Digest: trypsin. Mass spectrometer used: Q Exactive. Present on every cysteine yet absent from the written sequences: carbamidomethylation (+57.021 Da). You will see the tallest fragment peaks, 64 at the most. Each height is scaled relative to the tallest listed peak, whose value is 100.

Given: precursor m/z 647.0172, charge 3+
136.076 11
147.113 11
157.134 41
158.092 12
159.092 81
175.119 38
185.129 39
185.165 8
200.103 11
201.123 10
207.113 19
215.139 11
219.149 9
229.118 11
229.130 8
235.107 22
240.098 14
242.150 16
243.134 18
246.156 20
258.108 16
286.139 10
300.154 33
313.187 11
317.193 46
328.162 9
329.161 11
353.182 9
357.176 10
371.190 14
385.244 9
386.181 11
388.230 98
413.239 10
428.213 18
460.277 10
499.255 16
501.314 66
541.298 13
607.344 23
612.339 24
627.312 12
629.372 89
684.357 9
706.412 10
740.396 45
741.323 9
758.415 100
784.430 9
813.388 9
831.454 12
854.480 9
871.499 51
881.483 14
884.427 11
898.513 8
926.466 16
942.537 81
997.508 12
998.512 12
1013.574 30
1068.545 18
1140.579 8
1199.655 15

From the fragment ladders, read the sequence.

Converting the precursor at m/z 647.0172 (3+) to neutral mass gives 1938.030 Da.

Start at 19.018 (water plus a proton) and follow the y series from the C-terminus:
y1 175.119: +156.101 = R
y2 246.156: +71.037 = A
y3 317.193: +71.037 = A
y4 388.230: +71.037 = A
y5 501.314: +113.084 = L/I
y6 629.372: +128.058 = Q
y7 758.415: +129.043 = E
y8 871.499: +113.084 = L/I
y9 942.537: +71.038 = A
y10 1013.574: +71.037 = A
y11 1199.655: +186.081 = W
End of the y ladder to MH+: 739.38 = residues left unassigned

The b ladder begins at 1.007 (a proton) and is read from the N-terminus:
b2 185.129: +184.122 = a gap consistent with A + L/I
b3 300.154: +115.025 = D
b4 413.239: +113.085 = L/I
b5 541.298: +128.059 = Q
b6 612.339: +71.041 = A
b7 740.396: +128.057 = Q
b8 926.466: +186.070 = W
b9 997.508: +71.042 = A
b10 1068.545: +71.037 = A

That gives <184.122>DLQAQWAALEQLAAAR; these steps do not settle the rest. Each L may be isoleucine.

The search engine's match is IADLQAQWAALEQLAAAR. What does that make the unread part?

184.122 Da is IA, whose residues add up to 184.121.
The whole peptide comes to 1938.032 Da, against 1938.030 measured.

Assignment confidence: 0.99
Labelled peaks: 157.134 = a2 | 158.092 = y1-NH3 | 159.092 = imm W | 175.119 = y1 | 185.129 = b2 | 200.103 = internal QA | 201.123 = internal DL-CO | 215.139 = internal LE-CO | 229.118 = internal DL | 229.130 = y2-NH3 | 240.098 = internal EQ-H2O | 242.150 = internal LQ | 243.134 = internal LE | 246.156 = y2 | 258.108 = internal EQ | 300.154 = b3 | 313.187 = internal LQA | 317.193 = y3 | 328.162 = internal QAQ | 329.161 = internal WAA | 353.182 = internal LEQ-H2O | 357.176 = internal DLQ | 371.190 = internal LEQ | 385.244 = a4 | 386.181 = internal AQW | 388.230 = y4 | 413.239 = b4 | 428.213 = internal ADLQ | 501.314 = y5 | 541.298 = b5 | 612.339 = b6 | 629.372 = y6 | 740.396 = b7 | 758.415 = y7 | 854.480 = y8-NH3 | 871.499 = y8 | 926.466 = b8 | 942.537 = y9 | 997.508 = b9 | 998.512 = b9 13C | 1013.574 = y10 | 1068.545 = b10 | 1199.655 = y11